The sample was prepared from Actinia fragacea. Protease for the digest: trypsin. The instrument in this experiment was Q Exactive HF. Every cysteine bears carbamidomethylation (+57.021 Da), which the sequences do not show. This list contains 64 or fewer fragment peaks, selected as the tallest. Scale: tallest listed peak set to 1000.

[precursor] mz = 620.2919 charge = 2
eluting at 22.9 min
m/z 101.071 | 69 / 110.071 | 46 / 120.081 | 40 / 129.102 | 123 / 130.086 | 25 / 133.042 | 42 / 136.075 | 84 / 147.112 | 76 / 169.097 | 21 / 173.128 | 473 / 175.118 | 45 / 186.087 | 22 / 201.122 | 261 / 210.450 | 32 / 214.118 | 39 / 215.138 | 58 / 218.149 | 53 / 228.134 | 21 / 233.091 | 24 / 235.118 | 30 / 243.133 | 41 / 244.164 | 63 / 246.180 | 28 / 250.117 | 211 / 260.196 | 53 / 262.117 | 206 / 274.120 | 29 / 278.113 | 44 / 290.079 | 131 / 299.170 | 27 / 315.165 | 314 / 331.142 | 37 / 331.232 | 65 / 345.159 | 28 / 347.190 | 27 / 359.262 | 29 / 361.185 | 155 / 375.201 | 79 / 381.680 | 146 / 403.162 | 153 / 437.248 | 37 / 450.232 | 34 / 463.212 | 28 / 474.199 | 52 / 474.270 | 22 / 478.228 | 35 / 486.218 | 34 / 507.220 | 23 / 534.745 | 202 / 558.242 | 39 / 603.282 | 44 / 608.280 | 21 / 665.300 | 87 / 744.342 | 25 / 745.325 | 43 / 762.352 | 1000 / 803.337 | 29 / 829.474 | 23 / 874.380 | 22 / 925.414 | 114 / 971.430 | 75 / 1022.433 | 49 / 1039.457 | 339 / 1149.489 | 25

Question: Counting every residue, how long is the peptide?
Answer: Residue count: 11.

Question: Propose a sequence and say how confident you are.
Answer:
- TVNYPGSQMSR, very high, 99%

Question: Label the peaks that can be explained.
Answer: {"101.071": "Imm-Q", "136.075": "Imm-Y", "173.128": "a2", "175.118": "y1", "201.122": "b2", "214.118": "VN internal", "250.117": "NY-CO internal", "278.113": "NY internal", "315.165": "b3", "381.680": "y7++", "450.232": "a4", "463.212": "y8++", "478.228": "b4", "608.280": "y5", "665.300": "y6", "744.342": "y7-H2O", "745.325": "y7-NH3", "762.352": "y7", "925.414": "y8", "1022.433": "y9-NH3", "1039.457": "y9"}